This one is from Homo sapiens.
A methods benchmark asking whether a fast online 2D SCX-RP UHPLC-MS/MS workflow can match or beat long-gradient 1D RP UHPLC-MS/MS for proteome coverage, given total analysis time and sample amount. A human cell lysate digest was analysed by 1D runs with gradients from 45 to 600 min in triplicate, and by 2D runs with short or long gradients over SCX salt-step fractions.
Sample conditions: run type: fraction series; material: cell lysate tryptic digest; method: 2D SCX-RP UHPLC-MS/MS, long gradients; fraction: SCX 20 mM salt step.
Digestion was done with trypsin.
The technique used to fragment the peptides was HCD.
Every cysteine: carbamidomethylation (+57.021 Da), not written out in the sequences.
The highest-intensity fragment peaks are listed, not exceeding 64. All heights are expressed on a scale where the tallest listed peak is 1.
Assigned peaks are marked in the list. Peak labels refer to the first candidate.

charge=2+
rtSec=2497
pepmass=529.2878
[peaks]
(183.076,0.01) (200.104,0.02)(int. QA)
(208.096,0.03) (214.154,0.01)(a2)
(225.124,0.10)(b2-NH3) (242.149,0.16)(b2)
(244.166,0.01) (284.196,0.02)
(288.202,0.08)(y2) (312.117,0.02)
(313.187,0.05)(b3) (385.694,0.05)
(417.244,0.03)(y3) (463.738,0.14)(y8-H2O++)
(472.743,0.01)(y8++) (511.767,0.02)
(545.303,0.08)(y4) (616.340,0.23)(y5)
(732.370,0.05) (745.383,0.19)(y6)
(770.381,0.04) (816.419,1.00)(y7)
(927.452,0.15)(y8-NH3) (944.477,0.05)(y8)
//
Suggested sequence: LQAEAQQ(deam)LR
Estimated probability: 95%
Molecular formula: C44H76N14O16
Precursor mass error: +4.4 ppm
Explained intensity: 90%
Protein: Hsp90 co-chaperone Cdc37 (CDC37, Q16543)
Residues: 84-92
Organism: Homo sapiens
Residues the ladder does not order: L8-R9